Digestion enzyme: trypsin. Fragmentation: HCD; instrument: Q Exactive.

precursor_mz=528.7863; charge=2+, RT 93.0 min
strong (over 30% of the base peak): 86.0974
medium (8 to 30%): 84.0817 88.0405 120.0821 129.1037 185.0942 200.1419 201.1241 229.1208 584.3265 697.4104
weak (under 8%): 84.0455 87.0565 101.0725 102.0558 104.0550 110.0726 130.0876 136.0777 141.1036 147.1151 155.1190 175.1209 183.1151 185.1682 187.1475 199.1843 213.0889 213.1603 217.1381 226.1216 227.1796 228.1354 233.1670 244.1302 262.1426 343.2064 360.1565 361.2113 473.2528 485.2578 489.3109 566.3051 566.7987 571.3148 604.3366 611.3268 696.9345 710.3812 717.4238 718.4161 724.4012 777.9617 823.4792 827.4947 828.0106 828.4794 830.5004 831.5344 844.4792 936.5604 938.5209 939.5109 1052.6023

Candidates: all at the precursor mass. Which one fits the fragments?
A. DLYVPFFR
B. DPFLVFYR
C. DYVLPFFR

DPFLVFYR, labeled B. Count of matched b and y ions: 3 for A, 7 for B and 2 for C.

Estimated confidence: confident
Identified fragments:
| m/z | ion |
|---|---|
| 175.1209 | y_1 |
| 485.2578 | y_3 |
| 584.3265 | y_4 |
| 697.4104 | y_5 |
| 844.4792 | y_6 |
| 213.0889 | b_2 |
| 360.1565 | b_3 |
| 88.0405 | a_1 |
| 185.0942 | a_2 |
| 185.1682 | internal-LV-CO |
| 213.1603 | internal-LV |
| 86.0974 | L/I immonium |
| 120.0821 | F immonium |
| 136.0777 | Y immonium |